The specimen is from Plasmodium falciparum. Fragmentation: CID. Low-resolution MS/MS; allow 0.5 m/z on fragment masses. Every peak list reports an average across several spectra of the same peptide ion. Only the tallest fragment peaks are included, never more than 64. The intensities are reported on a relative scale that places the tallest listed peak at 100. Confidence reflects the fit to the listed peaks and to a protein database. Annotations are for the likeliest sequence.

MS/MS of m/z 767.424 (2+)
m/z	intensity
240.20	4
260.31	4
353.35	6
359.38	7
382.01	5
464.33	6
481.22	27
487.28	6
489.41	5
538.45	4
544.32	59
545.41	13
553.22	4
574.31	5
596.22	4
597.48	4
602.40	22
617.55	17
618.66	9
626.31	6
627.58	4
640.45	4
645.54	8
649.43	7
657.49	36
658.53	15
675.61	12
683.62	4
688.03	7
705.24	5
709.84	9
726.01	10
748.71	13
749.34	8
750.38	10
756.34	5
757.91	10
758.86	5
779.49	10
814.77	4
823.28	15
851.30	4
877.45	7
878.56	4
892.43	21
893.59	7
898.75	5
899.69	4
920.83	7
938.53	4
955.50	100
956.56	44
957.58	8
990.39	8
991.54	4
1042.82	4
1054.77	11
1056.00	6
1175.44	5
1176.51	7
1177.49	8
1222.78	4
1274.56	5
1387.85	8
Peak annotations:
- 260.31: y2
- 359.38: y3
- 481.22: b5-H3PO4
- 487.28: y4
- 538.45: b6-H3PO4
- 544.32: y5
- 545.41: y5 13C
- 602.40: y11-H2O(2+)
- 640.45: y6-NH3
- 657.49: y6
- 658.53: y6 13C
- 675.61: y12(2+)
- 779.49: b8-H3PO4
- 877.45: b8
- 878.56: b8 13C
- 892.43: b9-H3PO4
- 893.59: b9-H3PO4 13C
- 898.75: y8
- 938.53: y9-NH3
- 955.50: y9
- 956.56: y9 13C
- 990.39: b9
- 991.54: b9 13C
- 1054.77: y10
- 1175.44: b11
- 1176.51: b12-H3PO4
- 1274.56: b12
- 1387.85: b13
Best hit: ALQS(+79.97)VGQIIGQVLK - 99%
Modified residues: phosphorylation on S4; Chemical formula: C65H117N18O22P; Calculated mass: 1532.8327 Da; Intensity explained: 66%; Bond coverage: 10 of 13; Order not shown by the fragments: A1-L2, Q3-S4, Q7-I8